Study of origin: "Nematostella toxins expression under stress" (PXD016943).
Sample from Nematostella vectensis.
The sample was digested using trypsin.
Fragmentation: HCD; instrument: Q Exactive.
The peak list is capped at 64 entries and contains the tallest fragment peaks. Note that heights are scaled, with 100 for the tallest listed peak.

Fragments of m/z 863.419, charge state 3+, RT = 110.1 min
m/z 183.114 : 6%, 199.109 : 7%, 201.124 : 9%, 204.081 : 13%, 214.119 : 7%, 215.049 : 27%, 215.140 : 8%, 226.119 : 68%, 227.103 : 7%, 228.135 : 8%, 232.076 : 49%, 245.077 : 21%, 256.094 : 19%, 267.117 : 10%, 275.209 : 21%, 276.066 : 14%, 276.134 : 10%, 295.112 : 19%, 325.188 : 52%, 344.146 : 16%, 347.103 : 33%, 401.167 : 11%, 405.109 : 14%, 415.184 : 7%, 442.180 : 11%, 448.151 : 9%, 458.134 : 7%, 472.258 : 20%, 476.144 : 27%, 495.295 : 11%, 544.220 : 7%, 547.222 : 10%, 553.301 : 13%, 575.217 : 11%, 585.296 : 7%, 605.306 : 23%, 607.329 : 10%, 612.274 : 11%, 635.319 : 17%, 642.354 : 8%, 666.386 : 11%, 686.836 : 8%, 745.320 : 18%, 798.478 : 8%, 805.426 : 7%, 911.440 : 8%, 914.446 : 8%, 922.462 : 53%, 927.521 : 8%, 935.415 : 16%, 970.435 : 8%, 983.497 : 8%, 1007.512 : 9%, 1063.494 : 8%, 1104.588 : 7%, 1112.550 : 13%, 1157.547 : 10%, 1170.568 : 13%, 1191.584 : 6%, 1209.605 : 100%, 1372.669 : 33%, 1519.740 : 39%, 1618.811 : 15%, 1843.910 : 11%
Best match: AC[Carbamidomethyl]DEVGLPQVFYPETTDIYDKK
How sure: 99%
Modifications: carbamidomethylation on C2; Precursor neutral mass: 2587.235 Da; Residues the ladder does not order: A1-C2, G6-L7, P8-Q9, E14-D17, Y19-D20
Fragment annotation: [(275.209, "y2 +KK"), (553.301, "y4 +YD"), (666.386, "y5 +I"), (1112.550, "y9"), (1209.605, "y10 +P"), (605.306, "y10++"), (1372.669, "y11 +Y"), (686.836, "y11++"), (1519.740, "y12 +F"), (1618.811, "y13 +V"), (1843.910, "y15 +PQ"), (922.462, "y15++"), (1007.512, "y17++ +GL"), (232.076, "b2 +AC[Carbamidomethyl]"), (347.103, "b3 +D"), (476.144, "b4 +E"), (575.217, "b5 +V"), (745.320, "b7 +GL"), (970.435, "b9 +PQ"), (1191.584, "y10-H2O"), (1170.568, "y20-NH3++"), (458.134, "b4-H2O"), (204.081, "a2"), (448.151, "a4"), (547.222, "a5"), (199.109, "internal-PE-CO"), (226.119, "internal-PQ"), (227.103, "internal-PE"), (228.135, "internal-QV"), (245.077, "internal-DE"), (276.066, "internal-C[Carbamidomethyl]D"), (325.188, "internal-PQV"), (344.146, "internal-DEV"), (401.167, "internal-DEVG"), (405.109, "internal-C[Carbamidomethyl]DE"), (472.258, "internal-PQVF"), (635.319, "internal-PQVFY")]